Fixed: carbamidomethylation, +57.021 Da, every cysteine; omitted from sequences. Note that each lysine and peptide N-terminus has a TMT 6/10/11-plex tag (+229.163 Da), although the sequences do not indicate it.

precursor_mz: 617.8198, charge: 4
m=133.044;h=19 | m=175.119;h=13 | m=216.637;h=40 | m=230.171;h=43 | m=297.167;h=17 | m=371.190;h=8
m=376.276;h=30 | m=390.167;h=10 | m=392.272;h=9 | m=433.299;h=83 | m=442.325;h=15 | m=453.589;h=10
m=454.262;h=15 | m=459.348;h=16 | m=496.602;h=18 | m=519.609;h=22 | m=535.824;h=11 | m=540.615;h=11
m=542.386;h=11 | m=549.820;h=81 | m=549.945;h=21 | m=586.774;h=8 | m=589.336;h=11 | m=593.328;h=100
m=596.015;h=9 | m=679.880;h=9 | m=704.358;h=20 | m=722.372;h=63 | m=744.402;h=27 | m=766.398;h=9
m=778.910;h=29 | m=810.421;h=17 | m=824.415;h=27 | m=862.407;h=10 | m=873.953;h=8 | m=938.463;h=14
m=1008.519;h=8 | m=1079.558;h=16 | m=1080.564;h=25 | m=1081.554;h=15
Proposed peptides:
* SHTGEKPYECVECGK (prob. 0.99)
Modified residues: only the fixed ones
Molecular formula: C97[13C]12H173N24[15N]3O33S2
Theoretical neutral mass: 2467.2444 Da
Mass error: +2.3 ppm
Explained intensity: 68%
Backbone bonds with an ion: 10 of 14
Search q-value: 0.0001
Observed mass: 2467.250 Da
Residues the ladder does not order: S1-H2, T3-E5, P7-Y8
Fragment matches: imm(C(cam)) = 133.044 | whole tag = 230.171 | y3++ = 297.167 | b5++ = 371.190 | y1 = 376.276 | internal PYE = 390.167 | y2 = 433.299 | b8+++ = 453.589 | b2 = 454.262 | b9+++ = 496.602 | b6++ = 549.820 | b10+++ = 549.945 | b7-H2O++ = 589.336 | y3 = 593.328 | b8++ = 679.880 | y4-H2O = 704.358 | y4 = 722.372 | b9++ = 744.402 | b10++ = 824.415 | b11++ = 873.953 | b12++ = 938.463

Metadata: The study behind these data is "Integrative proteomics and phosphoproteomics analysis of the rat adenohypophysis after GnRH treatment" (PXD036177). Species of origin: Rattus norvegicus. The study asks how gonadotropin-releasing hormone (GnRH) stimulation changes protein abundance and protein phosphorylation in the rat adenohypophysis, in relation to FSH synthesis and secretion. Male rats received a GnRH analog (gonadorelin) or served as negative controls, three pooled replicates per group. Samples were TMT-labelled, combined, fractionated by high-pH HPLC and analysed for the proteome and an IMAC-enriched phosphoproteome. Digestion protease: trypsin. The fragmentation method was HCD, and the measurements were made on Q Exactive HF.